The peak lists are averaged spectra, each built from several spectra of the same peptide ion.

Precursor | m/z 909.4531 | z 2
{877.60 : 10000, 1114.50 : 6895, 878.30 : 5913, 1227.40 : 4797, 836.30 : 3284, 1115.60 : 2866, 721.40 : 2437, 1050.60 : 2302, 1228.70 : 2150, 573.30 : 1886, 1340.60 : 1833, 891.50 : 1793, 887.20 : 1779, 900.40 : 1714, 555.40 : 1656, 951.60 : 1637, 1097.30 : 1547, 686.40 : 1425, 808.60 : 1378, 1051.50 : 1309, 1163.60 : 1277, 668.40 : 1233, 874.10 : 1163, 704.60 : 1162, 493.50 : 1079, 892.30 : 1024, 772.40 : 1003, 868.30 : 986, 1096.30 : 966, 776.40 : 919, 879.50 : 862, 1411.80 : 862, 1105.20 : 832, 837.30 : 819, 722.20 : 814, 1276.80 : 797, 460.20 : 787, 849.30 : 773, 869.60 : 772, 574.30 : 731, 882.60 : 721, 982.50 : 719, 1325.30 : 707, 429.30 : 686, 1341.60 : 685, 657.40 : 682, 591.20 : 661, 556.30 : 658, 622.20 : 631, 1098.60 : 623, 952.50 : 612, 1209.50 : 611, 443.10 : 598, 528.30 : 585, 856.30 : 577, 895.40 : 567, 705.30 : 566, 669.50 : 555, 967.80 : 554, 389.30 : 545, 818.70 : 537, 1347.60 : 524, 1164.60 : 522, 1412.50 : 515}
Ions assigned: 493.50 y4, 622.20 y5, 721.40 y6, 836.30 y7, 951.60 y8, 1114.50 y9, 1227.40 y10, 1340.60 y11, 1411.80 y12, 808.60 y14 2+, 591.20 b6, 704.60 b7, 982.50 b9, 1209.50 y10-H2O, 389.30 b4-H2O, 460.20 b5-H2O, 573.30 b6-H2O, 686.40 b7-H2O, 849.30 b8-H2O, 1097.30 b10 or y9-NH3, 900.40 precursor-H2O 2+, 574.30 b6-H2O 13C, 837.30 y7 13C, 952.50 y8 13C, 1115.60 y9 13C, 1341.60 y11 13C
Sequences that fit:
  TTGFALIYDDVEAM[+15.9949]KK | 99%
PTMs: oxidation on M14 | Theoretical neutral mass: 1816.8917 Da | Intensity explained: 46% | Backbone bonds with an ion: 10 of 15 | Protein: Small ribosomal subunit protein eS24A (rps2401, O13784) | Location: 69-84 | Species: Schizosaccharomyces pombe | Order not fixed by the main ion series: G3-F4, A13-K16

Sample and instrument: Sample from Schizosaccharomyces pombe. Precursor fragmentation: CID. Expect fragment mass errors of up to 0.5 m/z.